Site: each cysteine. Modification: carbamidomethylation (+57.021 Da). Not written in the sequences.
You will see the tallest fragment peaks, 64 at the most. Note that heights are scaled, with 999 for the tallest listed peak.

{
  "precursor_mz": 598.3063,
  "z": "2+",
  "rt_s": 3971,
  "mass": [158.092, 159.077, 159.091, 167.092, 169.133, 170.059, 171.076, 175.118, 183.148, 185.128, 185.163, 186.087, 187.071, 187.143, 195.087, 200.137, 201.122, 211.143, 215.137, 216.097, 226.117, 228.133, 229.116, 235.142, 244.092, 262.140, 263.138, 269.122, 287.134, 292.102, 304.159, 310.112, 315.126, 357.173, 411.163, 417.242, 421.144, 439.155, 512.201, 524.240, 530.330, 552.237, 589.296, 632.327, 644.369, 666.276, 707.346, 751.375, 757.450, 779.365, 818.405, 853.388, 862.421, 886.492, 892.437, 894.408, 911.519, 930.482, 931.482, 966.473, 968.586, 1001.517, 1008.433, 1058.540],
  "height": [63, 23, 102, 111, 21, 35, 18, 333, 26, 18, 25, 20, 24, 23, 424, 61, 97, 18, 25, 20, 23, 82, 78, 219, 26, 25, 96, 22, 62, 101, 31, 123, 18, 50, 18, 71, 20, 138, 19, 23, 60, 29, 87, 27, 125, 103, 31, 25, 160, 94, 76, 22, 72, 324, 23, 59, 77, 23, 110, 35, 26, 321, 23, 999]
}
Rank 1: HGDELNLIER - 99%
Mods: none | Formula: C50H82N16O18 | Cleavages seen: 9 of 9 | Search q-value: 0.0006 | Neutral mass: 1194.598 Da
Fragment assignments:
m/z 175.118: y1
m/z 304.159: y2
m/z 417.242: y3
m/z 530.330: y4
m/z 644.369: y5
m/z 757.450: y6
m/z 886.492: y7
m/z 1001.517: y8
m/z 1058.540: y9
m/z 195.087: b2
m/z 310.112: b3
m/z 439.155: b4
m/z 552.237: b5
m/z 666.276: b6
m/z 779.365: b7
m/z 892.437: b8
m/z 158.092: y1-NH3
m/z 287.134: y2-NH3
m/z 292.102: b3-H2O
m/z 421.144: b4-H2O
m/z 167.092: a2
m/z 524.240: a5
m/z 589.296: parent-H2O++
m/z 200.137: int(LN-CO)
m/z 228.133: int(LN)
m/z 357.173: int(ELN)

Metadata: Peptides were produced with trypsin as the protease. Mass spectrometer: Q Exactive.